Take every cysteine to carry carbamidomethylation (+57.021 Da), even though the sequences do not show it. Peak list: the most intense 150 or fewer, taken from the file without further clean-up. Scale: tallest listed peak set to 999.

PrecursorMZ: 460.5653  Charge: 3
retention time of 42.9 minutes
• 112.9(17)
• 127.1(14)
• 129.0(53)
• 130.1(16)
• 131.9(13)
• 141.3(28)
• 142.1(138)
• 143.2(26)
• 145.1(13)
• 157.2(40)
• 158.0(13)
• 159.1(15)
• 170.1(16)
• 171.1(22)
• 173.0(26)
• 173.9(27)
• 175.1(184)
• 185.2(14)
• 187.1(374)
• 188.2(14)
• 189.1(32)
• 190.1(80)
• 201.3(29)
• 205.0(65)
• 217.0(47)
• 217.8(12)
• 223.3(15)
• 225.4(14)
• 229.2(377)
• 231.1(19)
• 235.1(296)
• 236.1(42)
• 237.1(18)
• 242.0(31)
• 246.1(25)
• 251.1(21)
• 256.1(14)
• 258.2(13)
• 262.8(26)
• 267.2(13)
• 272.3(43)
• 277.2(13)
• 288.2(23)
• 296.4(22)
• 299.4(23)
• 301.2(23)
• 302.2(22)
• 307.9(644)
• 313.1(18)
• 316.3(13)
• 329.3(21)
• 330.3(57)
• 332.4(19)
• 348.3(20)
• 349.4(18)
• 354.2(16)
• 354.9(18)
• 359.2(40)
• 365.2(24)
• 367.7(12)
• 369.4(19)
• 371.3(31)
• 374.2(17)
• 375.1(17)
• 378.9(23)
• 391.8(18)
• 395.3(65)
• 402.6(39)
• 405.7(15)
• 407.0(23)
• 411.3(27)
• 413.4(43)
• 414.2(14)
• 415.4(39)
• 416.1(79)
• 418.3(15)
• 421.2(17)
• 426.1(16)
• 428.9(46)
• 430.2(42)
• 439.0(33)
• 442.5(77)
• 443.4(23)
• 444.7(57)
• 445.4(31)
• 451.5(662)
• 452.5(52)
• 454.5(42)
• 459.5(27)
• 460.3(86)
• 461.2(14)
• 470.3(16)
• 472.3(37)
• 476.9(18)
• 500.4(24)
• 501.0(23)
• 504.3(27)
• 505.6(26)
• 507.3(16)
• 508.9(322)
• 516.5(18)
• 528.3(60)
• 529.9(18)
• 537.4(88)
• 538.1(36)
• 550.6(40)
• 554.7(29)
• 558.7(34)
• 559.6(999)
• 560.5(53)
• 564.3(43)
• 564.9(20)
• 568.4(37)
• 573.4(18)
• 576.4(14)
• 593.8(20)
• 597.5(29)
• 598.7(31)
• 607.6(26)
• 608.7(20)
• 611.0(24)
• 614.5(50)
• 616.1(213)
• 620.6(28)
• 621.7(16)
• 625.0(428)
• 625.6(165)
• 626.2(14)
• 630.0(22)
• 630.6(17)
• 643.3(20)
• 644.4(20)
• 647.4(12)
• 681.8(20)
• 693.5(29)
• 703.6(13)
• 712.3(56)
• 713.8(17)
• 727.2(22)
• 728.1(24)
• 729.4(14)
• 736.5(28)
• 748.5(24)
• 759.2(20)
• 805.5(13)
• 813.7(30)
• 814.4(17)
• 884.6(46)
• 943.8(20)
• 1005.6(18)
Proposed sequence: MMTDATDALVRR [99%]
Modifications: none | Elemental formula: C55H98N18O19S2 | Cleavages seen: 7 of 11 | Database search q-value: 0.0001 | Protein match: Phosphate-specific transport system accessory protein PhoU (phoU, A0A1S1P8I1) | Residues: 30-41 | Neutral mass: 1378.674 Da | Residues whose order the peaks leave open: A5-D7, A8-L9, V10-R11
Matched peaks: 175.1: y1, 235.1: a2, 307.9: y5++, 430.2: y3, 451.5: y8++, 508.9: y9++, 559.6: y10++, 614.5: y5, 616.1: y11-H2O++, 625.0: y11++

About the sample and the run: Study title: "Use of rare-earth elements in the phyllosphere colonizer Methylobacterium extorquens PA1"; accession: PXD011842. Source organism: Methylorubrum extorquens PA1. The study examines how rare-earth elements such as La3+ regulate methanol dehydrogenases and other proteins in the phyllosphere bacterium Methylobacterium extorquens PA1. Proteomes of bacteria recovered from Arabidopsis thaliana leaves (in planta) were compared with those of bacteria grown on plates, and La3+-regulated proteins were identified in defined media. Experimental condition: strain: PA1; material: bacterial cells. Protein digestion was performed with trypsin. Note that the data were acquired on Orbitrap Fusion with HCD fragmentation. Fragment m/z values are accurate only to about 0.5.